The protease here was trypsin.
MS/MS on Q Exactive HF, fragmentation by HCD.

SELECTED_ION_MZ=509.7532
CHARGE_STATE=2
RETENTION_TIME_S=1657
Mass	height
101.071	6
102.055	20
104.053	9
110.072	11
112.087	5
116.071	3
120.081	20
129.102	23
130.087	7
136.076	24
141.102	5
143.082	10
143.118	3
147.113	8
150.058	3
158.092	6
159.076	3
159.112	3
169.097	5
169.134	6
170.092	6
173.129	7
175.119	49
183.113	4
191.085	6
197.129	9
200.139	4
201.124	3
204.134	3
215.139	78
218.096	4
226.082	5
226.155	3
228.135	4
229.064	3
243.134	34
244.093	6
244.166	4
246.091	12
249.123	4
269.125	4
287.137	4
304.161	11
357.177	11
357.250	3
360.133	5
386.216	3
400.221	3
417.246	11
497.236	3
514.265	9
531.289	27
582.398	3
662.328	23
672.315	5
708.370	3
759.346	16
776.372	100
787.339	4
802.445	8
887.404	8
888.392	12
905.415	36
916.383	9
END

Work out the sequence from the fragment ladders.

In neutral form, the 2+ precursor at m/z 509.7532 has a mass of 1017.492 Da.

Starting from water plus a proton (19.018), the y series reads from the C-terminus:
y1 175.119: +156.101 = R
y2 304.161: +129.042 = E
y3 417.246: +113.085 = L/I
y4 531.289: +114.043 = N
y5 662.328: +131.039 = M
y6 776.372: +114.044 = N
y7 905.415: +129.043 = E
Final y -> MH+: 113.08 = L/I

Stepping through the b ions from the N-terminus, beginning from a proton (1.007):
b2 243.134: +242.127 = a mass that would fit E + L/I, or K + N
b3 357.177: +114.043 = N

The peptide matched here is LENMNLER; its mass is calculated as 1017.491 Da. The masses do not tell L from I, so that choice is not read from the ladders.

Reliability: confident, 99%
Fragment assignments: y6 = 776.372 | a2 = 215.139 | y1 = 175.119 | y7 = 905.415 | b2 = 243.134 | y4 = 531.289 | y5 = 662.328 | Imm-E = 102.055 | y6-17 = 759.346 | y7-17 = 888.392 | int NM = 246.091 | y2 = 304.161 | b3 = 357.177 | y3 = 417.246 | Imm-M = 104.053 | y4-17 = 514.265 | y7-18 = 887.404 | y1-17 = 158.092 | int EN = 244.093 | int NMN = 360.133 | Imm-R-17 = 112.087 | int EN-18 = 226.082 | y2-17 = 287.137 | int NL = 228.135 | int NM-28 = 218.096 | int NL-28 = 200.139 | y3-17 = 400.221